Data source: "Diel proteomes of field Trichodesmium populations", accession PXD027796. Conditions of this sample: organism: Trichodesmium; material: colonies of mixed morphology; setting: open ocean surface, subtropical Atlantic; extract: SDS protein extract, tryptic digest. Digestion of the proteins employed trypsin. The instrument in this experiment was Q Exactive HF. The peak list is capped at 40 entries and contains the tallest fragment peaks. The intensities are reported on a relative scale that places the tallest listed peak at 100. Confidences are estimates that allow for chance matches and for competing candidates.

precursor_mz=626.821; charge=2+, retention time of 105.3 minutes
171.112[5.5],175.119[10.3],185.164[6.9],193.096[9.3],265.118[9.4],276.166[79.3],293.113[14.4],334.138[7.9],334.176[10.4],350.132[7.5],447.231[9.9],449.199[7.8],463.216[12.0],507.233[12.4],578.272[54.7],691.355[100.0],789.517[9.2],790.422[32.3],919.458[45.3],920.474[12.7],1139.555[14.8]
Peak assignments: 175.119 is y1, 507.233 is y4, 578.272 is y5, 691.355 is y6, 790.422 is y7, 919.458 is y8, 1139.555 is y10, 171.112 is b2, 334.176 is b3, 463.216 is b4, 265.118 is int(YE-CO), 293.113 is int(YE), 350.132 is int(GYE), 449.199 is int(GYEV)
Interpretation: LGYEVIAC[Propionamide]SAR
Certainty: 70%
Not ruled out: none